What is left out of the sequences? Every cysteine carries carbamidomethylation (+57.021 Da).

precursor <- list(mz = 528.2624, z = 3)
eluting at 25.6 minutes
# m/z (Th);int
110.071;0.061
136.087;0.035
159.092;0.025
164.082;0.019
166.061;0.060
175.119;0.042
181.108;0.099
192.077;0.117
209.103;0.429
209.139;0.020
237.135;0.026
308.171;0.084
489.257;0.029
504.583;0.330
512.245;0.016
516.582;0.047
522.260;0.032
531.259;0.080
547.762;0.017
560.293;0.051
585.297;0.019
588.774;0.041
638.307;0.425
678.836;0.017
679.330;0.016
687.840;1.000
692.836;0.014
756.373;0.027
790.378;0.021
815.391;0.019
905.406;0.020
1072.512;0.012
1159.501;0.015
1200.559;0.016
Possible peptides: {"AHVVDRDTEAWQR": "high, 99%"}
Elemental formula: C67H103N23O22 | Precursor mass error: +0.4 ppm | Intensity explained: 88% | Cleavages seen: 10 of 12 | Protein: Endonuclease V (ENDOV, Q8N8Q3) | Residues: 26-38 | Species: Homo sapiens | Order not fixed by the main ion series: T8-E9, W11-Q12
Fragment ions: imm(H) 110.071, imm(W) 159.092, y1 175.119, a2 181.108, b2 209.103, internal HV-28 209.139, internal HV 237.135, b3 308.171, y3 489.257, y12(3+) 504.583, b9(2+) 512.245, y8(2+) 531.259, b10(2+) 547.762, y4 560.293, y9(2+) 588.774, y10(2+) 638.307, y11-18(2+) 678.836, y11-17(2+) 679.330, y11(2+) 687.840, y12(2+) 756.373, y6 790.378, y7 905.406, y9-17 1159.501

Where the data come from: Organism of origin: Homo sapiens. The proteins had been digested by trypsin. Fragmentation by HCD.